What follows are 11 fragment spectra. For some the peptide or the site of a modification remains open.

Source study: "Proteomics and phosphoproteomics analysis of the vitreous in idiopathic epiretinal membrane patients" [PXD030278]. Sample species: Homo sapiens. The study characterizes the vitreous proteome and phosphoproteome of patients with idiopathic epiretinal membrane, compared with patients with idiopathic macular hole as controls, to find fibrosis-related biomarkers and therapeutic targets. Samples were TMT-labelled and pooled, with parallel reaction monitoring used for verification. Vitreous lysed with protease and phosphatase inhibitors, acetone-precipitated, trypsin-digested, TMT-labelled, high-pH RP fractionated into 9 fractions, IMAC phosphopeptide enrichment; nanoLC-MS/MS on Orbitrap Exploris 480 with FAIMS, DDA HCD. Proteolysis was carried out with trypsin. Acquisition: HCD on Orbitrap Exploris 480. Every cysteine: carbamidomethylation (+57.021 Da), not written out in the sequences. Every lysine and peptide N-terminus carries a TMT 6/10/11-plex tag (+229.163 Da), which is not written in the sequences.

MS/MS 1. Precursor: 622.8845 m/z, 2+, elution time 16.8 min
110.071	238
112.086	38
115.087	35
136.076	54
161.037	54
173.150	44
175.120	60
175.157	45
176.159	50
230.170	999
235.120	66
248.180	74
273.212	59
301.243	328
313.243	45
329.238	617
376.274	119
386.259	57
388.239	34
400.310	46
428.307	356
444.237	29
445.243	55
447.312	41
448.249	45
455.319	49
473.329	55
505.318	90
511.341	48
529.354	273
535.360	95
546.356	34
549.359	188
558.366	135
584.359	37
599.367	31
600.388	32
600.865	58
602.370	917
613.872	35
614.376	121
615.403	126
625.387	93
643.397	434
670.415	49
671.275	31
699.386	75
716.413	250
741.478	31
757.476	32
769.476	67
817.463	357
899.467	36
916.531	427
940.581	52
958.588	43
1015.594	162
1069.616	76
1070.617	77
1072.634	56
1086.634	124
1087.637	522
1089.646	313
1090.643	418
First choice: VVTNPKE, probability 99%
Explained peaks: 230.170 (tag ion); 602.370 (y3); 329.238 (b1); 643.397 (b4); 916.531 (y6); 817.463 (y5); 428.307 (b2); 301.243 (a1); 529.354 (b3); 716.413 (y4); 549.359 (b6++); 615.403 (a4); 614.376 (p-NH3++); 625.387 (b4-H2O); 505.318 (y2); 699.386 (y4-NH3); 455.319 (int(PK)); 511.341 (b3-H2O); 400.310 (a2); 584.359 (y3-H2O); 613.872 (p-H2O++)

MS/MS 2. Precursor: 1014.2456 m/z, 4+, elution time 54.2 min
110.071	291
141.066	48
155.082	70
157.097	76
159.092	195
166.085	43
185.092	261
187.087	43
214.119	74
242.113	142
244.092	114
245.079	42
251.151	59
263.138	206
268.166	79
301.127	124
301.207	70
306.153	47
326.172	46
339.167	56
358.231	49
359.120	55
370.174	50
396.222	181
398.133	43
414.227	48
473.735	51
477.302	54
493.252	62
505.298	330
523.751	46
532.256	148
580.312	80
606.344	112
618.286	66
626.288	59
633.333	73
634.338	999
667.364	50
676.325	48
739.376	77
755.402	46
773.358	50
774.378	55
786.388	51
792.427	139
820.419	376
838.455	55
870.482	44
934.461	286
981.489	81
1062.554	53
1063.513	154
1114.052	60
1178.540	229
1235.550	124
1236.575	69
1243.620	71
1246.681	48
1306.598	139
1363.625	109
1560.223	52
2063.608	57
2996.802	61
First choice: AGFEWNEDGAGTTPSPGLQPAHLTFPLDYHLNQPF, probability 90%
Explained peaks: 634.338 (b4); 820.419 (b5); 505.298 (b3); 110.071 (H immonium); 934.461 (b6); 185.092 (int(PS)); 1178.540 (b8); 263.138 (y2); 159.092 (W immonium); 396.222 (int(PGLQ)); 1063.513 (b7); 242.113 (int(SPG)); 792.427 (a5); 1306.598 (b10); 1235.550 (b9); 301.127 (int(WN)); 244.092 (int(NE)); 606.344 (a4); 1363.625 (b11); 580.312 (int(PSPGLQ)); 268.166 (int(PGL)); 739.376 (int(PLDYHL)); 157.097 (int(PS-CO)); 1243.620 (y10); 155.082 (int(PG)); 301.207 (b1); 493.252 (int(HLNQ)); 251.151 (int(HL)); 339.167 (int(PSPG)); 359.120 (int(NED)); 477.302 (a3); 1560.223 (b28-NH3++); 358.231 (b2); 326.172 (int(PLD)); 166.085 (y1); 245.079 (int(ED))

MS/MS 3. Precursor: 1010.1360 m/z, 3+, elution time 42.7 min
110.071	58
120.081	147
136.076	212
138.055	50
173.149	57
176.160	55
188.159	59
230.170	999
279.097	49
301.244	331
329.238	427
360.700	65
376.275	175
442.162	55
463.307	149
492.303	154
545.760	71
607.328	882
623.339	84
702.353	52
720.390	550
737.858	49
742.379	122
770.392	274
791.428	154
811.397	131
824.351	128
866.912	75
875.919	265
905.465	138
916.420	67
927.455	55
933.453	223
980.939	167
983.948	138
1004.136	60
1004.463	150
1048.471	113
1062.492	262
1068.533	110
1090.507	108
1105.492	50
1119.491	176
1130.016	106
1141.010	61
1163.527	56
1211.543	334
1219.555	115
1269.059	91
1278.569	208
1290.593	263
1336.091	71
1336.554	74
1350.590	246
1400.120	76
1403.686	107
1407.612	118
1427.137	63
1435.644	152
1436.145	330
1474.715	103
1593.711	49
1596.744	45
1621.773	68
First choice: VYDYYETDEFAIAEYNAPCSK with a sodium ion in place of a proton (+21.982 Da) (unlocalised), probability 90%
Explained peaks: 230.170 (tag ion); 607.328 (b3); 720.390 (y4); 329.238 (b1); 1211.543 (y18++); 301.244 (a1); 770.392 (b4); 875.919 (y13++); 1290.593 (y9); 1062.492 (b6); 1350.590 (y20++); 933.453 (b5); 136.076 (Y immonium); 1278.569 (b8); 376.275 (y1); 492.303 (b2); 791.428 (y5); 1004.463 (p-NH3+++); 463.307 (y2); 120.081 (F immonium); 905.465 (y6); 983.948 (y15++); 811.397 (y12++); 1407.612 (b9); 1219.555 (y8); 1048.471 (y16++); 1068.533 (y7); 1403.686 (y10); 1130.016 (y17++); 1474.715 (y11); 1269.059 (y19++); 623.339 (y3); 866.912 (y13-H2O++); 1621.773 (y12); 360.700 (y4++); 1004.136 (p-H2O+++); 442.162 (int(YDY)); 702.353 (y10++); 737.858 (y11++); 279.097 (int(YD))

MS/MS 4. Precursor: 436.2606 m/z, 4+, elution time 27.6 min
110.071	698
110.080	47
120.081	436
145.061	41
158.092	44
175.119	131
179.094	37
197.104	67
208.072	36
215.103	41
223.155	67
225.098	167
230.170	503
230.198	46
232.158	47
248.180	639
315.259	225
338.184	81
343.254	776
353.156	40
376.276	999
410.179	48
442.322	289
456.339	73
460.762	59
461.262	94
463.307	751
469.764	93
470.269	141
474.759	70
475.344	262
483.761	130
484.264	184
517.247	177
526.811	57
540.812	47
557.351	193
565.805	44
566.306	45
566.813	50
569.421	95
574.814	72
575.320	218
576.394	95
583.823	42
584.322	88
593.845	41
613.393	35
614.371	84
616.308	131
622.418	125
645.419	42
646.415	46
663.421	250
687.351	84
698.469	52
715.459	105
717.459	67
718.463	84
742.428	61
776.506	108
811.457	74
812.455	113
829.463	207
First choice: LVN[+0.9840]GQSHISLSK, probability 99%
Explained peaks: 376.276 (y1); 343.254 (b1); 463.307 (y2); 110.071 (H immonium); 230.170 (tag ion); 442.322 (b2); 663.421 (y4); 315.259 (a1); 829.463 (b6); 557.351 (b3); 225.098 (int(SH)); 483.761 (b7++); 776.506 (y5); 576.394 (y3); 614.371 (b4); 338.184 (int(SHI)); 811.457 (b6-H2O); 574.814 (b9-H2O++); 474.759 (b7-H2O++); 223.155 (y2-H2O++); 197.104 (int(SH-CO)); 742.428 (b5); 410.179 (int(GQSH)); 232.158 (y2++); 645.419 (y4-H2O); 583.823 (b9++); 215.103 (int(VN[+0.9840])); 353.156 (int(QSH))

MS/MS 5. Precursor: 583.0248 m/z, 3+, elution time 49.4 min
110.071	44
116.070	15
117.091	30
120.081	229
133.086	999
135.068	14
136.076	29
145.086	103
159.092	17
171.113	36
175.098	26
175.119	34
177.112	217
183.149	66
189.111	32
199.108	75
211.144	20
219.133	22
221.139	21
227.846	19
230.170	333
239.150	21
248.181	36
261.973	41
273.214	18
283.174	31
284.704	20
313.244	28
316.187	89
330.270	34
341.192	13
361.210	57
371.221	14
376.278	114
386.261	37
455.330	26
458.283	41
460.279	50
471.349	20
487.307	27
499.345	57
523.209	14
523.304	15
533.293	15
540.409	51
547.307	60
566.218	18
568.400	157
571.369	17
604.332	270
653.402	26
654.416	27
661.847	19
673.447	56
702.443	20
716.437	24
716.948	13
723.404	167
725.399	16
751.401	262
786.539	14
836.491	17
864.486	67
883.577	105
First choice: MVSGFIPLKPTV, probability 99%
Explained peaks: 230.170 (tag ion); 604.332 (b4); 751.401 (b5); 120.081 (F immonium); 723.404 (a5); 568.400 (int(PLK)); 883.577 (y6); 316.187 (y3); 864.486 (b6); 547.307 (b3); 361.210 (b1); 673.447 (y4); 460.279 (b2); 716.437 (b9++); 219.133 (y2); 836.491 (a6); 786.539 (y5)

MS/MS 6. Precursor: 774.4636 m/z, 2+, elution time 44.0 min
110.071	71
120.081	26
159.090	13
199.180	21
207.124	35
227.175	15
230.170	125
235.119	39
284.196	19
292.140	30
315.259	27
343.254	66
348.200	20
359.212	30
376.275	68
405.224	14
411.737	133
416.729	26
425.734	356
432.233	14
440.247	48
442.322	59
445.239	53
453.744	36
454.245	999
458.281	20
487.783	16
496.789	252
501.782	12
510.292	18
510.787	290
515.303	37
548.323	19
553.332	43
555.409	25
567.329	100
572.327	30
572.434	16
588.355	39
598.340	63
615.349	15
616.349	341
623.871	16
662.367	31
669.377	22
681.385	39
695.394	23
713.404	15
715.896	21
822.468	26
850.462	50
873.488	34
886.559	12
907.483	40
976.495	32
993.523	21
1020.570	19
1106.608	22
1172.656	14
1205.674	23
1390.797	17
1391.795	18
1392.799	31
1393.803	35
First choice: LVIW[+31.9898]INGDK, probability 40%
Explained peaks: 230.170 (tag ion); 376.275 (y1); 343.254 (b1); 442.322 (b2); 976.495 (y6-NH3); 662.367 (y4); 315.259 (a1); 555.409 (b3); 1205.674 (y8); 1106.608 (y7); 993.523 (y6); 548.323 (y3); 1172.656 (b8); 159.090 (W immonium); 886.559 (b5)

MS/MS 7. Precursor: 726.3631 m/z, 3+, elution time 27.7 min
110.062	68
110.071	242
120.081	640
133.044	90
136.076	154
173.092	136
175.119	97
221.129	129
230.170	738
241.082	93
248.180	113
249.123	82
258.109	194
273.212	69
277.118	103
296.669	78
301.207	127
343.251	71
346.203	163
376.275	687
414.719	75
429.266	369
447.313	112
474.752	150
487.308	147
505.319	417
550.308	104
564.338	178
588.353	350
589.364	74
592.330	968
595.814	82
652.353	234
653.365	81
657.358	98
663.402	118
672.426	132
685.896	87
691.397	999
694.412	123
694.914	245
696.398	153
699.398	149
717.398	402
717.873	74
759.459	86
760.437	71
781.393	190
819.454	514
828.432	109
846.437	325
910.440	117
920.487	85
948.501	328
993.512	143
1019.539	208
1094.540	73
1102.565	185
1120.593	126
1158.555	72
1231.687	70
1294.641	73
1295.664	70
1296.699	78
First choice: AQYVQEATFEEM[+15.9949]EK, probability 99%
Explained peaks: 691.397 (b4); 592.330 (b3); 230.170 (tag ion); 376.275 (y1); 120.081 (F immonium); 819.454 (b5); 505.319 (y2); 717.398 (y4-CH4SO); 429.266 (b2); 588.353 (y3-CH4SO); 948.501 (b6); 846.437 (y5-CH4SO); 652.353 (y3); 1019.539 (b7); 258.109 (int(QE)); 781.393 (y4); 1102.565 (b8-H2O); 564.338 (a3); 136.076 (Y immonium); 487.308 (y2-H2O); 993.512 (y6-CH4SO); 173.092 (int(AT)); 221.129 (int(TF-CO)); 301.207 (b1); 1120.593 (b8); 663.402 (a4); 910.440 (y5); 277.118 (int(FE)); 249.123 (int(TF)); 1294.641 (y9-CH4SO); 1158.555 (y7); 273.212 (a1)

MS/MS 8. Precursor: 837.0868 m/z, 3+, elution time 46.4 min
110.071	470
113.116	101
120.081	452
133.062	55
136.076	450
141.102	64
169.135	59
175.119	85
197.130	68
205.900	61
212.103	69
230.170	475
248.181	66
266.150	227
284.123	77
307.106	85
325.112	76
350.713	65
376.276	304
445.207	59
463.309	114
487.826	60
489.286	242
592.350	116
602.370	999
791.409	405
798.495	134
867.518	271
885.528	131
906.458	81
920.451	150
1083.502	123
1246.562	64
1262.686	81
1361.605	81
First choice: TSALPVSVYDYYEPAFEATR via the M+1 peak, probability 99%
Explained peaks: 602.370 (b4); 230.170 (tag ion); 120.081 (F immonium); 136.076 (Y immonium); 791.409 (y7); 867.518 (b7-H2O); 489.286 (b3); 920.451 (y8); 798.495 (b6); 885.528 (b7); 1083.502 (y9); 175.119 (y1); 1262.686 (b10); 1361.605 (y11); 197.130 (int(PV)); 1246.562 (y10); 169.135 (int(PV-CO)); 445.207 (int(EPAF))

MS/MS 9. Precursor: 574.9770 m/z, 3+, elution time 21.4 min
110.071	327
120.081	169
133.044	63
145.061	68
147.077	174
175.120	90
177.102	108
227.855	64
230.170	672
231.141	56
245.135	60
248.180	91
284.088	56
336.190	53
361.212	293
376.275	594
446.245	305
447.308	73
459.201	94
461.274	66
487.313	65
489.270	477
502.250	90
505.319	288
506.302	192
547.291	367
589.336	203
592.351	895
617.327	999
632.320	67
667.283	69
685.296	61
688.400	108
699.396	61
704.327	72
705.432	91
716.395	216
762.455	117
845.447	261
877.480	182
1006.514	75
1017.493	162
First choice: MQQVEN[+0.9840]GLSEK via the M+1 peak, probability 90%
Explained peaks: 617.327 (b3); 592.351 (y3); 230.170 (tag ion); 376.275 (y1); 489.270 (b2); 361.212 (b1); 505.319 (y2); 845.447 (b5); 716.395 (b4); 589.336 (a3); 877.480 (y6); 1017.493 (b7); 762.455 (y5); 688.400 (y4-NH3); 705.432 (y4); 1006.514 (y7); 461.274 (a2); 487.313 (y2-H2O)

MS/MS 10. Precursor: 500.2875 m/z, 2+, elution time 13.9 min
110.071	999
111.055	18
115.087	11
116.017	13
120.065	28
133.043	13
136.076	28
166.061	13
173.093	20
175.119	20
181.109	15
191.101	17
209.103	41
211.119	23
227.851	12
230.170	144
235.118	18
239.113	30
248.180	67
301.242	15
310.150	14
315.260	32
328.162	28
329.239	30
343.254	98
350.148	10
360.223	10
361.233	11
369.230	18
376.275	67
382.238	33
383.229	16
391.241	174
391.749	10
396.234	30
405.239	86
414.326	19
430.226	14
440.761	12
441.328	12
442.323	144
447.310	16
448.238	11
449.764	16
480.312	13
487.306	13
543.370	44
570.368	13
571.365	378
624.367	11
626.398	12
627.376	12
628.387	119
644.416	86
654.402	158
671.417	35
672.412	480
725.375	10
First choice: LVETHAT, probability 95%
Explained peaks: 110.071 (H immonium); 672.412 (b4); 571.365 (b3); 654.402 (b4-H2O); 442.323 (b2); 230.170 (tag ion); 343.254 (b1); 644.416 (a4); 405.239 (b5++); 543.370 (a3); 209.103 (int(HA)); 315.260 (a1); 239.113 (int(TH)); 396.234 (b5-H2O++); 120.065 (y1); 328.162 (y3); 211.119 (int(TH-CO)); 173.093 (y2-H2O); 414.326 (a2); 191.101 (y2); 181.109 (int(HA-CO)); 310.150 (y3-H2O); 440.761 (b6++)

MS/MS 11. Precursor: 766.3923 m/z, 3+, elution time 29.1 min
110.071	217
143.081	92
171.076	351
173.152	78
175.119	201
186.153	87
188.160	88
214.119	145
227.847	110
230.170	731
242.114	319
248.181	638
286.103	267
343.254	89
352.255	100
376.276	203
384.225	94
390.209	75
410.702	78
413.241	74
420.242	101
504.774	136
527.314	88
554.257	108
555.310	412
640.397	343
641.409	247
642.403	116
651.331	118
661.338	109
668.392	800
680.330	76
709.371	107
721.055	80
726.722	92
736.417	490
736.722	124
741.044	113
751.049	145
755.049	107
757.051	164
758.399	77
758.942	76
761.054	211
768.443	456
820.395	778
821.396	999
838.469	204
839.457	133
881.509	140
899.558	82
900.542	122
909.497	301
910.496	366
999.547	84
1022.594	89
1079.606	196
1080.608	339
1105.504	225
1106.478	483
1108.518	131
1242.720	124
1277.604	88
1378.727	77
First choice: GPNGLP[+15.9949]GAIGLP[+15.9949]GDP[+15.9949]GPASYGR, probability 35%
Explained peaks: 668.392 (b5); 820.395 (y8); 230.170 (tag ion); 555.310 (b4); 640.397 (a5); 242.114 (int(P[+15.9949]GA)); 909.497 (b8); 286.103 (int(P[+15.9949]GD)); 1105.504 (y11); 838.469 (b7); 175.119 (y1); 1079.606 (b10); 881.509 (a8); 1022.594 (b9); 527.314 (a4); 410.702 (y8++)